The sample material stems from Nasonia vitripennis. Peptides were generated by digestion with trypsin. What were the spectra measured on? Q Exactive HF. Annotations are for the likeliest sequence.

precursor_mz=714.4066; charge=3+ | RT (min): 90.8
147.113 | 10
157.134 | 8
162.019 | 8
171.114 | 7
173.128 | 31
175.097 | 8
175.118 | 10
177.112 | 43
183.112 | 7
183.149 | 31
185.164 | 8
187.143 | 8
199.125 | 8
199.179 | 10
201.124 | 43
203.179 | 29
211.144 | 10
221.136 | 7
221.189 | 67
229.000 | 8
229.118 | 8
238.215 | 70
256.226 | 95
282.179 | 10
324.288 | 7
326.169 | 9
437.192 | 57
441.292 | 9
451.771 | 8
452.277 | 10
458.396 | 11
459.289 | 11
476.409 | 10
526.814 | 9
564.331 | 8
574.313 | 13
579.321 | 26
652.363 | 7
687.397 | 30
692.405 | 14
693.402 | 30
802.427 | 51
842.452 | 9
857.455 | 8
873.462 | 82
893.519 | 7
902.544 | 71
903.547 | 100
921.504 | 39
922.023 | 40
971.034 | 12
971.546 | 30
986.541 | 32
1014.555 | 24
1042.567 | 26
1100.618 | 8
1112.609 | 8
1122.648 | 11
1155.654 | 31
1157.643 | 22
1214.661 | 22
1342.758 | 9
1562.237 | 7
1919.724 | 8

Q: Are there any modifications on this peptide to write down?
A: The answer is no.

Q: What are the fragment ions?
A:
147.113  y1
459.289  y4
574.313  y5
687.397  y6
802.427  y7
873.462  y8
986.541  y9
1214.661  y11
1342.758  y12
921.504  y17 2+
971.034  y18 2+
1014.555  y19 2+
201.124  b2
1042.567  b10
1155.654  b11
183.112  b2-H2O
282.179  b3-H2O
452.277  b5-H2O
173.128  a2

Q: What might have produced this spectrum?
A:
1) LSVGIETVKDLIADLDQALK - 99%

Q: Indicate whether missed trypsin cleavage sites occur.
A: missed=1; after K9.

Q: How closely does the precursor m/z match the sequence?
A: Calculated m/z 714.4070 implies an error of -0.5 ppm.

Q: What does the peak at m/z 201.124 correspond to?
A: It is b2 at m/z 201.124: the first 2 residues (LS), charge 1+.